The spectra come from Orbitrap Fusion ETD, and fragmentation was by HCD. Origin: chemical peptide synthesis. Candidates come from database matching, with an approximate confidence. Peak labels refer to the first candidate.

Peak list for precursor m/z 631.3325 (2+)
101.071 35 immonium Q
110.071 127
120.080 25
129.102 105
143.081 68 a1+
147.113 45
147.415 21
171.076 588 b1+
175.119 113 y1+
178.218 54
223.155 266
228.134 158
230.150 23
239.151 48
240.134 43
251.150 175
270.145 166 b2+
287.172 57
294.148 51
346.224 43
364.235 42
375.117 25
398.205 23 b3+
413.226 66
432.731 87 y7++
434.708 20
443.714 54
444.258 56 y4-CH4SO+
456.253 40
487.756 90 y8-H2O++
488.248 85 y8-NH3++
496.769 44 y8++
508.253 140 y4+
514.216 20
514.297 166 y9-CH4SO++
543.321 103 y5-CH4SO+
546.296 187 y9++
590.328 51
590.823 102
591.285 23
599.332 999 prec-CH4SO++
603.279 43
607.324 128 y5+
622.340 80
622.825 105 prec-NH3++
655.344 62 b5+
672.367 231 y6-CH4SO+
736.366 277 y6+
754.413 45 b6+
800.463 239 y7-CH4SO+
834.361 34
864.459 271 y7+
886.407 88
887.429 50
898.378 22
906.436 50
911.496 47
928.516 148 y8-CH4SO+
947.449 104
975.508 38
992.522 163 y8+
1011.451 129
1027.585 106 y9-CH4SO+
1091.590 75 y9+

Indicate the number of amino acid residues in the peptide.
Residue count: 10.

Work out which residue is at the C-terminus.
Residue: arginine (R).

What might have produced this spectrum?
[+42.0106]-QVQKEVSVM[+15.9949]R (fairly confident)